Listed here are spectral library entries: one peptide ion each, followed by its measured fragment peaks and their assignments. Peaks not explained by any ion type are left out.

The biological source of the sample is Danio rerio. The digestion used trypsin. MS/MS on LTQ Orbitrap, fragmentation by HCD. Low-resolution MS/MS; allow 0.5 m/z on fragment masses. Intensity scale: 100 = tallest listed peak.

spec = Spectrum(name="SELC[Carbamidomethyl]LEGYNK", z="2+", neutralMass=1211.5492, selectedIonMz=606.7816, peaks=[(129.2, 23, "y_1-H2O"), (136.1, 22, "Imm-Y"), (147.1, 19, "y_1"), (189.1, 59, "a_2"), (217.0, 77, "b_2"), (261.2, 26, "y_2"), (330.2, 15, "b_3"), (481.3, 31, "y_4"), (499.0, 15, "y_8^2+"), (597.7, 16, "parent-H2O^2+"), (610.3, 56, "y_5"), (611.3, 12, "y_5 M+1"), (723.3, 51, "y_6"), (724.3, 15, "y_6 M+1"), (865.4, 6, "y_7-H2O"), (883.4, 100, "y_7"), (884.4, 20, "y_7 M+1"), (996.4, 56, "y_8"), (997.4, 29, "y_8 M+1"), (1107.5, 3, "y_9-H2O")])
ID confidence: confident